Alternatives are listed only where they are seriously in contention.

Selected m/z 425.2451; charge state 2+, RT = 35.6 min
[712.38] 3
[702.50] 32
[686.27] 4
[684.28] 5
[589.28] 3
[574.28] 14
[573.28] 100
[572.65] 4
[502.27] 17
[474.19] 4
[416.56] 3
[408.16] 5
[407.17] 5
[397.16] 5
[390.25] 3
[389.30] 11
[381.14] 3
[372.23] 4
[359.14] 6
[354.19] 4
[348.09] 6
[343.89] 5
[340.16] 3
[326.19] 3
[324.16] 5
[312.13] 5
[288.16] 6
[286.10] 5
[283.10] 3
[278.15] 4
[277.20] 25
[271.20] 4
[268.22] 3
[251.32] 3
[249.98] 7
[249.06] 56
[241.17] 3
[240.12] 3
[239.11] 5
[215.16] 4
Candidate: FEALTIR, 99%
Modifications: none
Elemental formula: C39H64N10O11
Calculated monoisotopic mass: 848.4756 Da
Precursor error: +0.1 ppm
Share of listed intensity explained: 72%
Precursor neutral mass: 848.476 Da
Stretches of unproven order: I6-R7
Assignments:
288.16: y(2)
389.30: y(3)
502.27: y(4)
573.28: y(5)
702.50: y(6)
277.20: b(2)
348.09: b(3)
271.20: y(2)-NH3
372.23: y(3)-NH3
684.28: y(6)-H2O
249.06: a(2)
390.25: y(3) 13C
574.28: y(5) 13C

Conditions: Organism(s): Bacillus subtilis subsp. subtilis NCIB 3610 = ATCC 6051 = DSM 10. For digestion, trypsin was used. Spectra were acquired by HCD fragmentation. Fragment masses are of low resolution, good to about 0.5 m/z.